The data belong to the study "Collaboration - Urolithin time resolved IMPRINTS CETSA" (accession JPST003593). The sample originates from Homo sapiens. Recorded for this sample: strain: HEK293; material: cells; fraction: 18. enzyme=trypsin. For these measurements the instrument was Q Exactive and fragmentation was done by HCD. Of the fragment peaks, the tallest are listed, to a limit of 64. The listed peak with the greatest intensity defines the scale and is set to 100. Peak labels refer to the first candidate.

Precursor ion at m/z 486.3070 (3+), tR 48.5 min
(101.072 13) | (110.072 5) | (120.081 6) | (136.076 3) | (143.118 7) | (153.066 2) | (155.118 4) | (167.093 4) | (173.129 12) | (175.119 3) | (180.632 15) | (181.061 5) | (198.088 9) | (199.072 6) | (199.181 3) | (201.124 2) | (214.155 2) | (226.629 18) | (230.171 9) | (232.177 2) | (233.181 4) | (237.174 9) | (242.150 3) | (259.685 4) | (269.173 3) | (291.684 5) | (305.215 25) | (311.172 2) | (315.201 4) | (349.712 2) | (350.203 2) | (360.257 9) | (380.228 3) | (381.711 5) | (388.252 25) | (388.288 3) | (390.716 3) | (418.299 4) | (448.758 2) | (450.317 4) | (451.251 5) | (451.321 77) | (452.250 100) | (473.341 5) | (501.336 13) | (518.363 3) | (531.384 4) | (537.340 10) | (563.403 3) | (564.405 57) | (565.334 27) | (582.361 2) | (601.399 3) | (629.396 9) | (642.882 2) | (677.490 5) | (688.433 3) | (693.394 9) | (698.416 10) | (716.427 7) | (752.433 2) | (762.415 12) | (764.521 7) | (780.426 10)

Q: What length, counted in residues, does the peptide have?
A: Its length is 7 residues.

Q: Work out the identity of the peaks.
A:
- b1, 452.250
- y1, 451.321
- y2, 564.405
- b2, 565.334
- whole tag, 305.215
- b2-CH4SO, 501.336
- imm(Q), 101.072
- b4-H2O, 762.415
- int(SL-CO), 173.129
- b4, 780.426
- a2, 537.340
- b3, 693.394
- b3-CH4SO, 629.396
- y4, 764.521
- b4-CH4SO, 716.427
- y3, 677.490
- int(LQ), 242.150
- int(SL), 201.124
- a4, 752.433
- int(LQ-CO), 214.155

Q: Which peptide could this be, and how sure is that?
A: (+304.21)-M(+15.99)LQSLLK(+304.21) (confidence 95%)

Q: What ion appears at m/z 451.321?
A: m/z 451.321 is due to y1, that is, the last residue (K), charge 1+.

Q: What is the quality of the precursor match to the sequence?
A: Referenced to the computed m/z of 486.3066, the error is +0.8 ppm.